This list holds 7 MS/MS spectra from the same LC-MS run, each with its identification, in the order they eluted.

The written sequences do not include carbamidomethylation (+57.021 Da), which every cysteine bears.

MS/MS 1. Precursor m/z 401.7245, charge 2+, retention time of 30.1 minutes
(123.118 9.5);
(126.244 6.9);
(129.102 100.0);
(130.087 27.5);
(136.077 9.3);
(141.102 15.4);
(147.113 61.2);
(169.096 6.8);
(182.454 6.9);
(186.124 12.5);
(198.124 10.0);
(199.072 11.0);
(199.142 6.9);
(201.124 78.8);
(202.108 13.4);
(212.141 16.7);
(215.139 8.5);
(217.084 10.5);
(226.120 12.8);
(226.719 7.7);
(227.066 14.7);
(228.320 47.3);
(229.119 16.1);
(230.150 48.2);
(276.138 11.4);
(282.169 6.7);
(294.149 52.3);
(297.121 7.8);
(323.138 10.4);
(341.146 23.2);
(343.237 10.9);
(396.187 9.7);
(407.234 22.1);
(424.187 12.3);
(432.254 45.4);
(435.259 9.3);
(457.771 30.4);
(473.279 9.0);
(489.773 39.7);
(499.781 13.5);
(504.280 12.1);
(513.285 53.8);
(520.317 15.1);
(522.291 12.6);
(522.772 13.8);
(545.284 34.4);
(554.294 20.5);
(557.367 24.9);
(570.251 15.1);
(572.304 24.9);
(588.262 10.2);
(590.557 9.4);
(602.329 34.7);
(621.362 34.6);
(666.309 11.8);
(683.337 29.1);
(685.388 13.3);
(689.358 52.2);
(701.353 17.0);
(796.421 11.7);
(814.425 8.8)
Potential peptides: {"LSEANIR": "good"}
Mods: none | Intensity explained: 13%
Annotated peaks: 201.12 (b2), 689.36 (y6), 602.33 (y5), 473.28 (y4)

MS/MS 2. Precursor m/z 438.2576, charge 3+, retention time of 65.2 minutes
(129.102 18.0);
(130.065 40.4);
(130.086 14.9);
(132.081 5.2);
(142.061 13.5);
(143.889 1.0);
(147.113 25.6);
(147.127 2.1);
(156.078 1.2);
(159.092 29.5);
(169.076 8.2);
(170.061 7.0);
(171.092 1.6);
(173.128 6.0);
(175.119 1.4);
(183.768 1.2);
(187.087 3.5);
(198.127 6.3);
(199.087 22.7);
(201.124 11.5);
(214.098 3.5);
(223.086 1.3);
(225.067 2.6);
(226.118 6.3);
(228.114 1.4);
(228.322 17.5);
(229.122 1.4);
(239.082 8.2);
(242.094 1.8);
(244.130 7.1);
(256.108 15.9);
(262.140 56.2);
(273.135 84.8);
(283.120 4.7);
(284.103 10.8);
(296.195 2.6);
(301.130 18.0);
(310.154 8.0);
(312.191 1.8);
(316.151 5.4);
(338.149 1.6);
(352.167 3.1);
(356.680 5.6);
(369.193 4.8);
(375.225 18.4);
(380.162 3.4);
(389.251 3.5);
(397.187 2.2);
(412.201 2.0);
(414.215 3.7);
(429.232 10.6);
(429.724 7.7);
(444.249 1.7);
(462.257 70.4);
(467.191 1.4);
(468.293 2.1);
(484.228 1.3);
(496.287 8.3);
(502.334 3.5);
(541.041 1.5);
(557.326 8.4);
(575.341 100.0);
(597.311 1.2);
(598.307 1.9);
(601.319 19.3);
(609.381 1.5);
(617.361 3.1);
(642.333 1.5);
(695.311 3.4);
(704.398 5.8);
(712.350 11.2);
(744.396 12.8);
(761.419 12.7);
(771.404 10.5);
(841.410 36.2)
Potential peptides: {"ERPIISDLTIR": "good"}
Mods: none | Intensity explained: 3%
Annotated peaks: 496.29 (b4), 704.40 (y6), 502.33 (y4), 389.25 (y3), 617.36 (y5), 468.29 (a4), 175.12 (y1)
Likely interfering peptide: NWLSIDK/2 at m/z 438.23, with 147.11 (y1), 262.14 (y2), 301.13 (b2), 375.23 (y3), 414.22 (b3), 462.26 (y4), 575.34 (y5), 761.42 (y6)

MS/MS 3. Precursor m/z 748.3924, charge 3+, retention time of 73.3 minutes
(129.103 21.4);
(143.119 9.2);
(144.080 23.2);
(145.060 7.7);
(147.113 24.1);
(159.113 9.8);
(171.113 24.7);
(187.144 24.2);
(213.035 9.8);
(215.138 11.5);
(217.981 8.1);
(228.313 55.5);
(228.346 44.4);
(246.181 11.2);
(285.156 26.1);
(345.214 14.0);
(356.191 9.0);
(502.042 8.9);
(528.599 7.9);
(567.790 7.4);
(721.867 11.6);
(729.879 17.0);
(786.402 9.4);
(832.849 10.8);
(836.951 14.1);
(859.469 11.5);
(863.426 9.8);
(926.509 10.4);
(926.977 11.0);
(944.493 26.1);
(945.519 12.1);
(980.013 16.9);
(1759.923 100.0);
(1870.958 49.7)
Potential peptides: {"LGNAQSTLQNLEDRTVEQVK": "good"}
Mods: none | Intensity explained: 58%
Annotated peaks: 1759.92 (y15), 1870.96 (y16-NH3), 285.16 (b3), 944.49 (y16++), 171.11 (b2), 187.14 (internal TL-CO), 147.11 (y1), 129.10 (y1-H2O), 729.88 (y12++), 980.01 (y17++), 836.95 (y14++), 215.14 (internal TL), 246.18 (y2), 143.12 (a2), 356.19 (b4)

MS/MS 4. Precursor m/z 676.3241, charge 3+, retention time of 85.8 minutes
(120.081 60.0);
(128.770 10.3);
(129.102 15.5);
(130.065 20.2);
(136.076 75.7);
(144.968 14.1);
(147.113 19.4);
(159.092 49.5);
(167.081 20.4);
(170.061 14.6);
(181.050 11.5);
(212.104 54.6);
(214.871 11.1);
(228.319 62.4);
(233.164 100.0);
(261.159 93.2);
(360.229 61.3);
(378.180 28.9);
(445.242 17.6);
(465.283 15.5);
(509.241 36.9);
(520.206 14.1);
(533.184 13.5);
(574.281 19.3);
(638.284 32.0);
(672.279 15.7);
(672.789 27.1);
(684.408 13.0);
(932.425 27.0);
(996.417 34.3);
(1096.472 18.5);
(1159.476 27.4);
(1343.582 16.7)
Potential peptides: {"FIVLPNPSYGDWESGM(ox)AK": "good"}
Mods: oxidation on M16 | Intensity explained: 70%
Annotated peaks: 233.16 (a2), 261.16 (b2), 136.08 (Y immonium), 360.23 (b3), 120.08 (F immonium), 212.10 (internal PN), 159.09 (W immonium), 509.24 (y5), 996.42 (y9), 638.28 (y6), 1159.48 (y10), 147.11 (y1), 574.28 (y6-CH4SO), 445.24 (y5-CH4SO), 672.28 (y12++), 129.10 (y1-H2O), 520.21 (internal PSYGD), 684.41 (b6)

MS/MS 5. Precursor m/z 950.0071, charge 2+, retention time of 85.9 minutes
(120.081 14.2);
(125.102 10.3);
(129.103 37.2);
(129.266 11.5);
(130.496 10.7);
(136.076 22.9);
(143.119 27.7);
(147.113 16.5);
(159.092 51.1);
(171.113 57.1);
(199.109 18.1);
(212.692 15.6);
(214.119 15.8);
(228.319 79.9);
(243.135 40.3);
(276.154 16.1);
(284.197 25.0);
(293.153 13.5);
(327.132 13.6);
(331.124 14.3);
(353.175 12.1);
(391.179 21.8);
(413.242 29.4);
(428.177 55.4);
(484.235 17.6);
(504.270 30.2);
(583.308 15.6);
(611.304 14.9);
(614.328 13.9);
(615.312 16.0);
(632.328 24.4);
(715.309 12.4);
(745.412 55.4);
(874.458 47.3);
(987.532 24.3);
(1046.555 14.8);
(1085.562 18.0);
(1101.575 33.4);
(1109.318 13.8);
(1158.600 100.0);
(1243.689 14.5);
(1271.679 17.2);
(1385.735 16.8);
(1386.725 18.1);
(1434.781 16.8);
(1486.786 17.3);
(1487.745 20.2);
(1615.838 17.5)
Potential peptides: {"AVIETNLGNIELQLDEK": "firm"}
Mods: none | Intensity explained: 55%
Annotated peaks: 1158.60 (y10), 171.11 (b2), 745.41 (y6), 874.46 (y7), 243.14 (internal IE), 129.10 (y1-H2O), 1101.58 (y9), 504.27 (y4), 413.24 (b4), 143.12 (a2), 284.20 (b3), 632.33 (y5), 987.53 (y8), 391.18 (y3), 1615.84 (y14), 1486.79 (y13), 1271.68 (y11), 1385.74 (y12), 147.11 (y1), 276.15 (y2), 611.30 (b6-NH3)

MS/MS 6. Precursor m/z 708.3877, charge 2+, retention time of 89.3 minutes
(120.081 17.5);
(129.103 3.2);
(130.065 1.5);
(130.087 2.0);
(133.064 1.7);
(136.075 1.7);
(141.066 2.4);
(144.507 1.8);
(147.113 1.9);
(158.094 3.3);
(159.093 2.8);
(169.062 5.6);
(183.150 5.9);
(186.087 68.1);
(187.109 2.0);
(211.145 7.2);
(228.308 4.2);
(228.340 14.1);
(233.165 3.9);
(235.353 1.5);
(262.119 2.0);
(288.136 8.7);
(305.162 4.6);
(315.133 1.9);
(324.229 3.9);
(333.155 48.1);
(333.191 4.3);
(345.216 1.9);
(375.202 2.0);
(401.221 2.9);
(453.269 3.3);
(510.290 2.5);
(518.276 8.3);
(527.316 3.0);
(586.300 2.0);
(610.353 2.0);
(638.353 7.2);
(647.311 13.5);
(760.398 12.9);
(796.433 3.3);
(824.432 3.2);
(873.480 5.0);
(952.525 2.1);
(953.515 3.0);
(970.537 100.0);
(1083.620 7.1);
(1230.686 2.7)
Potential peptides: {"ANFLPLIEGQWK": "firm"}
Mods: none | Intensity explained: 85%
Annotated peaks: 970.54 (y8), 186.09 (b2), 333.16 (b3), 120.08 (F immonium), 647.31 (y5), 760.40 (y6), 518.28 (y4), 211.15 (internal LP), 638.35 (internal PLIEGQ), 1083.62 (y9), 183.15 (internal LP-CO), 169.06 (b2-NH3), 873.48 (y7), 305.16 (a3), 333.19 (y2), 324.23 (internal LPL), 158.09 (a2), 453.27 (internal PLIE), 129.10 (y1-H2O), 953.52 (y8-NH3), 159.09 (W immonium), 1230.69 (y10), 510.29 (internal PLIEG), 952.53 (y8-H2O), 375.20 (internal NFL), 262.12 (internal NF), 130.09 (y1-NH3), 315.13 (internal EGQ), 147.11 (y1)

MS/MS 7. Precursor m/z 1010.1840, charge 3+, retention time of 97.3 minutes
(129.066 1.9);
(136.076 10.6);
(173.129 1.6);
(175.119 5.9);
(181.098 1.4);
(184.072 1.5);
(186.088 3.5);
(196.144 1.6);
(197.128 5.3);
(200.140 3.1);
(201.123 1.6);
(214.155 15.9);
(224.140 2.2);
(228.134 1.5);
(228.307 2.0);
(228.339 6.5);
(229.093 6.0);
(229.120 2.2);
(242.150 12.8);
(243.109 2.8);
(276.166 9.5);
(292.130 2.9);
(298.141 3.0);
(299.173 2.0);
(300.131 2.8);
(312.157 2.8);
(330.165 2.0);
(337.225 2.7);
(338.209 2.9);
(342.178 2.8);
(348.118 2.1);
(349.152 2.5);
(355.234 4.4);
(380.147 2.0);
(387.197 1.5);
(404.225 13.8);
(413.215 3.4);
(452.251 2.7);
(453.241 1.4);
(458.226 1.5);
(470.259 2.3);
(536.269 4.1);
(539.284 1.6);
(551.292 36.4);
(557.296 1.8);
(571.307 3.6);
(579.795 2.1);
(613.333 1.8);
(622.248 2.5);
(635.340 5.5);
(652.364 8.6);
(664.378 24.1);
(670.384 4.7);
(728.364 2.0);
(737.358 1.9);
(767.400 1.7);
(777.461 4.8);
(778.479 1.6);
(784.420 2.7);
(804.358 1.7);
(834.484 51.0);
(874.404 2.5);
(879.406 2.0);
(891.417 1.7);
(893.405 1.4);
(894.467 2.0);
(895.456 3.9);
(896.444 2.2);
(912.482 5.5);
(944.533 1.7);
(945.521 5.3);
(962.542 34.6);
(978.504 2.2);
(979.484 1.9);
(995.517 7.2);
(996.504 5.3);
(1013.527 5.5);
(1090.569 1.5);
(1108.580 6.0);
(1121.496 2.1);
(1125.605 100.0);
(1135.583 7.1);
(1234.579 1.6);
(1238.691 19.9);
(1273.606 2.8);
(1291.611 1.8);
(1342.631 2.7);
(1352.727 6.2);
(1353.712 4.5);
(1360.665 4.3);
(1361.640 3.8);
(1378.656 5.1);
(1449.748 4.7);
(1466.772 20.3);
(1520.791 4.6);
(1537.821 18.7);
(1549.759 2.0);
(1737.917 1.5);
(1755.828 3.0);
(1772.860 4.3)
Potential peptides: {"QIIDTVNQTYDSLANNIYQGLLFQTR": "firm"}
Mods: none | Intensity explained: 84%
Annotated peaks: 1125.61 (y9), 834.48 (y7), 551.29 (y4), 962.54 (y8), 664.38 (y5), 1466.77 (y12), 1238.69 (y10), 1537.82 (y13), 214.16 (a2), 404.23 (y3), 242.15 (b2), 136.08 (Y immonium), 276.17 (y2), 652.36 (b6-H2O), 995.52 (b9-H2O), 1352.73 (y11), 229.09 (internal NN), 1108.58 (y9-NH3), 175.12 (y1), 912.48 (b8), 1013.53 (b9), 996.50 (b9-NH3), 945.52 (y8-NH3), 1378.66 (b12), 777.46 (y6), 1449.75 (y12-NH3), 670.38 (b6), 1520.79 (y13-NH3), 355.23 (b3), 1772.86 (b16-H2O), 895.46 (b8-NH3), 571.31 (b5), 186.09 (internal AN), 413.22 (internal LANN), 200.14 (internal NI-CO), 338.21 (b3-NH3), 292.13 (internal YQ), 243.11 (internal NQ), 342.18 (internal VNQ), 312.16 (internal IDT-H2O), 300.13 (internal ANN), 1273.61 (b11-H2O), 337.23 (b3-H2O), 784.42 (b7), 452.25 (b4-H2O), 349.15 (internal YQG), 470.26 (b4), 229.12 (internal ID), 224.14 (b2-H2O), 894.47 (b8-H2O), 330.17 (internal IDT), 299.17 (internal LAN), 380.15 (internal TYD), 1291.61 (b11), 944.53 (y8-H2O), 767.40 (b7-NH3), 173.13 (internal TV-CO), 201.12 (internal TV), 1737.92 (y15), 228.13 (internal NI), 387.20 (y3-NH3)

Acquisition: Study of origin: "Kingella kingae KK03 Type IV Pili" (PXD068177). Sample origin: Kingella kingae PYKK081. Digestion of the proteins employed trypsin. The instrument used was Orbitrap Exploris 480.